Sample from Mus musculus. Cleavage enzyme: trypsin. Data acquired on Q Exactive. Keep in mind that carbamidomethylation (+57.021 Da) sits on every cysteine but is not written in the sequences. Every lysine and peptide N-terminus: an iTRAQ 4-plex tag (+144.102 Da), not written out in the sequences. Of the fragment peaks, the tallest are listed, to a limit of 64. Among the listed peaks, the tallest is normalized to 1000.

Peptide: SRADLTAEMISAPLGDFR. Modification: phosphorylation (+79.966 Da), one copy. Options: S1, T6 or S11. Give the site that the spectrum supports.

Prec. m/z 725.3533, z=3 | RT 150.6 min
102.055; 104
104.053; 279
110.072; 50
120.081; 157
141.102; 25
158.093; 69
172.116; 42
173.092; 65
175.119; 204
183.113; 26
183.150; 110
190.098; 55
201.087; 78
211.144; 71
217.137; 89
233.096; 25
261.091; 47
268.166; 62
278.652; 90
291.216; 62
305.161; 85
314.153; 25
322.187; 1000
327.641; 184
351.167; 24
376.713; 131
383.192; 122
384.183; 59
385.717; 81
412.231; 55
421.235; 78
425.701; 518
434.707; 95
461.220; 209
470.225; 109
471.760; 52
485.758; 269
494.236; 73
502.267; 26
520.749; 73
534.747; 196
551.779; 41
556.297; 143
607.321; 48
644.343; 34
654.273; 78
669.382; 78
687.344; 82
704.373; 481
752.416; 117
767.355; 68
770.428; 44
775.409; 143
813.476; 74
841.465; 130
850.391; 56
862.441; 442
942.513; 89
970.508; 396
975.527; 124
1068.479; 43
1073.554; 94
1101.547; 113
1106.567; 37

The modified residue is S1: S(ph)RADLTAEMISAPLGDFR. Compatible with b4++ at 327.641, b4 at 654.273 and b5 at 767.355: S1. Not compatible: T6. When tested against b4++ at 327.641, b8++ at 534.747 and y8 at 862.441, the placement at S1 holds and the placement at S11 does not.

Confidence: 0.99
Identified fragments:
mz,ion
102.055,immonium E
104.053,immonium M
120.081,immonium F
158.093,y1-NH3
173.092,internal-TA
175.119,y1
183.150,internal-PL-CO
201.087,internal-AE
211.144,internal-PL
233.096,internal-EM-CO
261.091,internal-EM
268.166,internal-PLG
278.652,b4-H3PO4++
305.161,y2-NH3
322.187,y2
327.641,b4++
383.192,internal-PLGD
384.183,b5++
385.717,b6-H3PO4++
421.235,b7-H3PO4++
425.701,b6-H2O++
434.707,b6++
461.220,b7-H2O++
470.225,b7++
485.758,b8-H3PO4++
494.236,y4
534.747,b8++
556.297,b4-H3PO4
607.321,y5
654.273,b4
669.382,b5-H3PO4
687.344,y6-NH3
704.373,y6
767.355,b5
770.428,b6-H3PO4
775.409,y7
841.465,b7-H3PO4
850.391,b6-H2O
862.441,y8
970.508,b8-H3PO4
975.527,y9
1068.479,b8
1101.547,b9-H3PO4
1106.567,y10